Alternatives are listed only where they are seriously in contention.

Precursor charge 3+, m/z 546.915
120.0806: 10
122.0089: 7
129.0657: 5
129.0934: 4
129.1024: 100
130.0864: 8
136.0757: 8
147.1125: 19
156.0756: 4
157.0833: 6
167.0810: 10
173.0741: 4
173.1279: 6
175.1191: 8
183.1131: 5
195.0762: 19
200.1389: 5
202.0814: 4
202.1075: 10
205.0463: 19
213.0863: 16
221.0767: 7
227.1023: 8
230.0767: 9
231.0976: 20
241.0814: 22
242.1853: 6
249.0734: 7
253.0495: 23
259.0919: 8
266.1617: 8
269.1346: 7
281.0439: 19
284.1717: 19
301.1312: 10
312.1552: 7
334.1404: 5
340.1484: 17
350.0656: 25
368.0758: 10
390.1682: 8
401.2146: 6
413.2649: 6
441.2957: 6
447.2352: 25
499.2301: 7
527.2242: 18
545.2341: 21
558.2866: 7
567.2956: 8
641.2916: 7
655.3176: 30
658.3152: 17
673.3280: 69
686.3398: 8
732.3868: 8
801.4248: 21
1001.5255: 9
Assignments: 147.11 -> y1+, 284.17 -> y2+, 447.24 -> y3+, 673.33 -> y5+, 801.42 -> y6+, 401.21 -> y6++, 641.29 -> y10++, 259.09 -> b2+, 129.10 -> y1-H2O+, 130.09 -> y1-NH3+, 266.16 -> y2-H2O+, 655.32 -> y5-H2O+, 241.08 -> b2-H2O+, 340.15 -> b3-H2O+, 231.10 -> a2+, 350.07 -> internal C(mmts)MS-H2O, 368.08 -> internal C(mmts)MS, 390.17 -> internal PEY, 527.22 -> internal PEYH, 136.08 -> imm. Y
Matches:
1. EEVC(mmts)MSLKPEYHK	very strong
Modifications: methylthio (MMTS) blocking on C4
Monoisotopic mass: 1637.7252 Da
Intensity explained: 56%
Bond coverage: 7 of 12
Protein's organism: Homo sapiens
Precursor neutral mass: 1637.723 Da

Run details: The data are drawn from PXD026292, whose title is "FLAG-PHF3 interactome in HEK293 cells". The sample was taken from Homo sapiens. Experimental condition: strain: HEK293T; material: cells (anti-FLAG immunoprecipitate); time: 48 h after transfection; extract: glycine eluate, trypsin digest. The proteins had been digested by trypsin. Tandem mass spectra were obtained on Q Exactive by means of HCD fragmentation.